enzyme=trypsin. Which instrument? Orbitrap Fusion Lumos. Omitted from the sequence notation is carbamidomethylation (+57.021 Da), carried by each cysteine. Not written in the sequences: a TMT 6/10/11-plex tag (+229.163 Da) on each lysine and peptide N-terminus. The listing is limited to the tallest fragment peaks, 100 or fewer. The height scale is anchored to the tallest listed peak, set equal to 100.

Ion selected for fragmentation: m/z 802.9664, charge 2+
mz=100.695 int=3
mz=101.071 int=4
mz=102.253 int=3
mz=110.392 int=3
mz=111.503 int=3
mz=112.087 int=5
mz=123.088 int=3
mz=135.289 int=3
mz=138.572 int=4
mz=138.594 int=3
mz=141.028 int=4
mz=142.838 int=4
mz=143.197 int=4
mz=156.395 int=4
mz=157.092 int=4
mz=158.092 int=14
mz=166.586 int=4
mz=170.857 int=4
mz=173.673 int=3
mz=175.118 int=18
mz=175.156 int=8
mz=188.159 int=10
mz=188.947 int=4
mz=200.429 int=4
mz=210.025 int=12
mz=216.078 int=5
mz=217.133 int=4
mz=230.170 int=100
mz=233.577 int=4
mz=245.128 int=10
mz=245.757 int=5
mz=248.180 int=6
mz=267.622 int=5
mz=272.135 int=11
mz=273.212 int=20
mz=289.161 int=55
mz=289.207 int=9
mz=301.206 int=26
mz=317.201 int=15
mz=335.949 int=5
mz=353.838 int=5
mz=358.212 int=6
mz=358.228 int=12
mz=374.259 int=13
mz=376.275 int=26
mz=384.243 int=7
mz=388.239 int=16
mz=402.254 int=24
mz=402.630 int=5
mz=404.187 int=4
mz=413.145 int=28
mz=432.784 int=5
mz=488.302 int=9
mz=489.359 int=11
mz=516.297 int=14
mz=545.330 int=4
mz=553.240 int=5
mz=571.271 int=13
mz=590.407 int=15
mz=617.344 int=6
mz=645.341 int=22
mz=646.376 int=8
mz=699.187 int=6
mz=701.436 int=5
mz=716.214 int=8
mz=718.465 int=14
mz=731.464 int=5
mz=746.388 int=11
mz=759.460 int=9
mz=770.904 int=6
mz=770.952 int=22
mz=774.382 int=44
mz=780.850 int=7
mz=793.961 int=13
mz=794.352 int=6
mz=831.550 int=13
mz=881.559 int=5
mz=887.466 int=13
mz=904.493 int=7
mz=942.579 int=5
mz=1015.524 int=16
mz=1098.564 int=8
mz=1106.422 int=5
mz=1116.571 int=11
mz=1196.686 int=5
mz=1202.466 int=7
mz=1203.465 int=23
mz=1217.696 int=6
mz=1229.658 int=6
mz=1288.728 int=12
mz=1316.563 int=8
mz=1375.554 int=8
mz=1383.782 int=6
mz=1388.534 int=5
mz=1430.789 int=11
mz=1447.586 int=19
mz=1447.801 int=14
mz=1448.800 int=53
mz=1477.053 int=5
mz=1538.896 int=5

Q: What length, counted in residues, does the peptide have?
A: 10 residues.

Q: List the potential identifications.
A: SAQEEIQTLK
Confidence: 99%
Lower-ranked matches: none

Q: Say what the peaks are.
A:
376.28,y1
489.36,y2
590.41,y3
718.47,y4
831.55,y5
1217.70,y8
1288.73,y9
317.20,b1
388.24,b2
516.30,b3
645.34,b4
774.38,b5
887.47,b6
1015.52,b7
1116.57,b8
1229.66,b9
701.44,y4-17
942.58,y6-18
1098.56,b8-18
289.21,a1
488.30,a3
617.34,a4
746.39,a5
793.96,parent-18^2
101.07,imm Q
230.17,intact tag

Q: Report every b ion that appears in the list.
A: b1, b2, b3, b4, b5, b6, b7, b8 and b9.